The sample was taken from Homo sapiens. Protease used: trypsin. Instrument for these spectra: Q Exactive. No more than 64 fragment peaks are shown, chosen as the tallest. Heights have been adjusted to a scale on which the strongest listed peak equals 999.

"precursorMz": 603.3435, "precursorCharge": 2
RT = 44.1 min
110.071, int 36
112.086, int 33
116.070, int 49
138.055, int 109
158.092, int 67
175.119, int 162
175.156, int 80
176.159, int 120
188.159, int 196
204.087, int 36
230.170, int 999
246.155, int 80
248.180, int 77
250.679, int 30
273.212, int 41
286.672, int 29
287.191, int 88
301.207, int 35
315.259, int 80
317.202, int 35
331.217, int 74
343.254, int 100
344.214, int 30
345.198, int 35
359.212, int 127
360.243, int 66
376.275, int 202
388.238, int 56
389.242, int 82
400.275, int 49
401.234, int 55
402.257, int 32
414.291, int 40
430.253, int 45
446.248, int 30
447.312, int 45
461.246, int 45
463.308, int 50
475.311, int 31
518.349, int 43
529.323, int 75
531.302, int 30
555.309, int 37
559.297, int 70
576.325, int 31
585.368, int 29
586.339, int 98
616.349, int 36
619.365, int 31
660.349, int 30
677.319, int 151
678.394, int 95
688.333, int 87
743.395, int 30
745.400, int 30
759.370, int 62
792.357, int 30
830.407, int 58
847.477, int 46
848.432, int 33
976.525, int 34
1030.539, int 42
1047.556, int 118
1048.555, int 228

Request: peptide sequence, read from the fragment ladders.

The precursor is at m/z 603.3435, its charge is 2+, and its neutral mass is 1204.672 Da.

y ions, from the C-terminus, starting at water plus a proton (19.018):
y1 376.275: +357.257 = K(+229.16)
y2 447.312: +71.037 = A
y3 518.349: +71.037 = A
y? 847.477: +329.128 = a gap (residues unknown)
Spacing between the final y ion and MH+: 358.20 = E with the terminal +229.16

Take a proton (1.007) as the start and read the b series from the N-terminus:
b1 359.212: +358.205 = E with the terminal +229.16
b2 430.253: +71.041 = A
b3 559.297: +129.044 = E
b4 688.333: +129.036 = E
b5 759.370: +71.037 = A
b6 830.407: +71.037 = A
Last b -> MH+ - H2O (whole peptide): 357.26 = K(+229.16)

Peptide: (tmt)-EAEEAAK(tmt) | calculated mass: 1204.671 Da.

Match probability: 99%
Labelled peaks: y1 376.275, y2 447.312, y3 518.349, y6 847.477, b1 359.212, b2 430.253, b3 559.297, b4 688.333, b5 759.370, b6 830.407, a1 331.217, a2 402.257, whole tag 230.170